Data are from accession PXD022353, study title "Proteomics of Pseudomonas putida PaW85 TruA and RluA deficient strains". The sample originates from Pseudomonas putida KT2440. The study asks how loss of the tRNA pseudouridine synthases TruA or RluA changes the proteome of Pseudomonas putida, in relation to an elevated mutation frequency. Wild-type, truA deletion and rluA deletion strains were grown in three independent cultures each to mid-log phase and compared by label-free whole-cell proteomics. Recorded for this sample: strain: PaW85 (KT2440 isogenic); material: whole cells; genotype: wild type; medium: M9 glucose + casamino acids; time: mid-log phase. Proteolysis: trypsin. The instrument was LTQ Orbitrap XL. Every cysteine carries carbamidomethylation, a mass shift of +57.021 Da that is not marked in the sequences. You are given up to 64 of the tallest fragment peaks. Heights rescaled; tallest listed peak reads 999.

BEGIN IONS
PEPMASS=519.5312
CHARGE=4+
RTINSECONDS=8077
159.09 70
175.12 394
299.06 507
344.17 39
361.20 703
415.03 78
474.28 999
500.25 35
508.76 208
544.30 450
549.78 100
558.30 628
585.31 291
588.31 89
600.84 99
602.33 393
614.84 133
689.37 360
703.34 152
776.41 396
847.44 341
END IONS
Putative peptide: KLCSVDKANVLASSQLWR, 99%
Molecular formula: C90H151N27O27S
Error: -1.8 ppm
Explained intensity: 82%
Organism: Pseudomonas putida
Neutral mass: 2074.096 Da
Stretches of unproven order: K1-V5, K7-N9
Peak identities: immonium W (159.09), y1 (175.12), y2-NH3 (344.17), y2 (361.20), y3 (474.28), b9-NH3 2+ (500.25), b9 2+ (508.76), b10-NH3 2+ (549.78), b10 2+ (558.30), y4-NH3 (585.31), b5 (588.31), y4 (602.33), b11 2+ (614.84), y5 (689.37), b6 (703.34), y6 (776.41), y7 (847.44)